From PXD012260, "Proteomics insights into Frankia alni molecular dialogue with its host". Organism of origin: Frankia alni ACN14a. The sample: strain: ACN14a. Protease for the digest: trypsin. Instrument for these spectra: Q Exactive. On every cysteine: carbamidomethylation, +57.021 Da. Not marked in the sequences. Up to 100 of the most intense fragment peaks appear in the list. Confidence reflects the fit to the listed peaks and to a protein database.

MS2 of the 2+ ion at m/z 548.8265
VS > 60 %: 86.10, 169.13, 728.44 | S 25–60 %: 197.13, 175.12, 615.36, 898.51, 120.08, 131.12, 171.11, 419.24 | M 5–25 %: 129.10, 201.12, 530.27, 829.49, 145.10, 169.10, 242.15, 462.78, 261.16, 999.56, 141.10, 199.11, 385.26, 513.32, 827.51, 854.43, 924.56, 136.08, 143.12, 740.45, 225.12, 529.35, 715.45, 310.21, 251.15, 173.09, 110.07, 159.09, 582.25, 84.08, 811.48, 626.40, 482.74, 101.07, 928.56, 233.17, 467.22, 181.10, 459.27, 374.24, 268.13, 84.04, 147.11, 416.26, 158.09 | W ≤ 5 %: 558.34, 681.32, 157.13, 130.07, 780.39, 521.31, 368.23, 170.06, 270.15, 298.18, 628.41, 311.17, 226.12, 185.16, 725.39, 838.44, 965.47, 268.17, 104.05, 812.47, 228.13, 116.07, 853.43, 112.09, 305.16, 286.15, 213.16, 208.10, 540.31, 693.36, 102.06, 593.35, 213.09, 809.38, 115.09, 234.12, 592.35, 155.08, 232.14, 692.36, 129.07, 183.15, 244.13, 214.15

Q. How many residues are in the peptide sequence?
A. Peptide length = 11 residues.

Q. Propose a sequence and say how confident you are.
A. TAPVLGVNLGR (99%)

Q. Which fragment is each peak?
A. imm L/I 86.10, y7 728.44, y1 175.12, y6 615.36, a2 145.10, a3 242.15, y9²⁺ 462.78, y8 827.51, y9 924.56, int. PVL 310.21, b2 173.09, y4 459.27, y1-NH3 158.09, y5 558.34, b6-H2O 521.31, b3 270.15, int. APV 268.17, imm R-NH3 112.09, precursor-NH3²⁺ 540.31, b2-H2O 155.08, y2 232.14

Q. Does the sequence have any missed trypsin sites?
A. No site was missed.

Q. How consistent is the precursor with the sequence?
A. From the calculated m/z, 548.8273, an error of -1.5 ppm follows.

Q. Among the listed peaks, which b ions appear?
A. b2 and b3.

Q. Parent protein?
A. NAD kinase (nadK, Q0RK76), residues 81 to 91.